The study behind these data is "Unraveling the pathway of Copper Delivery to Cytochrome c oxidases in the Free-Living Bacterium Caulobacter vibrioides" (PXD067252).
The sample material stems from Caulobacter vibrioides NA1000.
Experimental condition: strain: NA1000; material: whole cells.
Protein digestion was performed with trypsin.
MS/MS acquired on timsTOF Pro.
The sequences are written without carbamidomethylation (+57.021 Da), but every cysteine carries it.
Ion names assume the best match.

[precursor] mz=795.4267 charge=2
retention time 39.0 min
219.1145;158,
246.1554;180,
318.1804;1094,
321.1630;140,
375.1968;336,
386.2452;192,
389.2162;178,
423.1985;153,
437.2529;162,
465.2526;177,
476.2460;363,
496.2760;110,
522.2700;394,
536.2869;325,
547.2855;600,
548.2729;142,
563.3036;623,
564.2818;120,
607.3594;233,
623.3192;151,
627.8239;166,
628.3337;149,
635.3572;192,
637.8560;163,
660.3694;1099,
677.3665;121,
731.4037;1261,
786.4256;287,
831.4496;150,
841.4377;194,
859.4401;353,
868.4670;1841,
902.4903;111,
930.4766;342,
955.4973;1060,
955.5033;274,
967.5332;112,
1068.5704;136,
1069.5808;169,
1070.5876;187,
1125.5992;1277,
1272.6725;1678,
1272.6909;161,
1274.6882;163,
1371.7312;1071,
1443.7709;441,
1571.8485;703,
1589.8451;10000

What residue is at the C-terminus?
Arginine, symbol R.

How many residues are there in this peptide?
Length: 15 residues.

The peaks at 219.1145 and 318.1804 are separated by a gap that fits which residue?
The interval measures 99.0659 and matches valine (V), residue mass 99.0684.

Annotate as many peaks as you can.
246.1554 y2 +AR
375.1968 y3 +E
476.2460 y4 +T
547.2855 y5 +A
660.3694 y6 +L
731.4037 y7 +A
868.4670 y8 +H
955.4973 y9 +S
1068.5704 y10 +L
1125.5992 y11 +G
563.3036 y11^2
1272.6725 y12 +F
1371.7312 y13 +V
219.1145 b2 +FA
318.1804 b3 +V
465.2526 b4 +F
522.2700 b5 +G
635.3572 b6 +L
859.4401 b8 +SH
930.4766 b9 +A
627.8239 y12-H2O^2
628.3337 y12-NH3^2
677.3665 y13-H2O^2
841.4377 b8-H2O
437.2529 a4
607.3594 a6
831.4496 a8
902.4903 a9
786.4256 p-H2O^2
1589.8451 p
1069.5808 y10+i
1070.5876 y10+2i

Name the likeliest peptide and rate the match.
FAVFGLSHALATEAR 99%

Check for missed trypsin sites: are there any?
There are none.

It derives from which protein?
D-xylose 1-dehydrogenase (CCNA_03279, A0A0H3CBY5), residues 162 to 176.